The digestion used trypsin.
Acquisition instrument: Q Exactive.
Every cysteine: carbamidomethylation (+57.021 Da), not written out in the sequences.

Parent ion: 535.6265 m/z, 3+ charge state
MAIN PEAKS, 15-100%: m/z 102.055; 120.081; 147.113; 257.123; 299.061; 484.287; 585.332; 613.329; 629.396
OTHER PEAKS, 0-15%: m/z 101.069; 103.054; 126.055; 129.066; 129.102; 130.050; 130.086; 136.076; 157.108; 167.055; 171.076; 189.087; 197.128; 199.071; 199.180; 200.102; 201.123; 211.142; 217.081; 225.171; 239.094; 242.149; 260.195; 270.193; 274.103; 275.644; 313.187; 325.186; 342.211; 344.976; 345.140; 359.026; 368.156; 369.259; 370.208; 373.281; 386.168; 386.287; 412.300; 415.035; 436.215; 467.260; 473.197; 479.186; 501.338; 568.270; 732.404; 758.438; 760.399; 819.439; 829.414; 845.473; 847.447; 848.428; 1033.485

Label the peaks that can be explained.
y(1)	147.113
y(2)	260.195
y(3)	373.281
y(4)	501.338
y(6)	629.396
y(7)	758.438
y(8)	845.473
b(2)	270.193
b(3)	369.259
b(4)	484.287
b(5)	613.329
b(6)	760.399
b(9)	1033.485
y(1)-H2O	129.102
y(1)-NH3	130.086
b(4)-NH3	467.260
b(7)-H2O	829.414
a(5)	585.332
a(6)	732.404
GA internal	129.066
SE-CO internal	189.087
SE-H2O internal	199.071
AQ internal	200.102
SE internal	217.081
QL internal	242.149
GAQ internal	257.123
SEG internal	274.103
AQL internal	313.187
SEGA internal	345.140
GAQL internal	370.208
EGAQ internal	386.168
imm. Q	101.069
imm. E	102.055
imm. F	120.081

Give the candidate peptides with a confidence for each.
  RLVDEFSEGAQLLK: firm, 99%

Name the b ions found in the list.
b2, b3, b4, b5, b6 and b9.

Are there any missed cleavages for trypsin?
1 (after R1).

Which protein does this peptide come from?
CobW C-terminal domain-containing protein (HMPREF9195_02029, A0AA87TE72, Treponema medium), residues 132 to 145.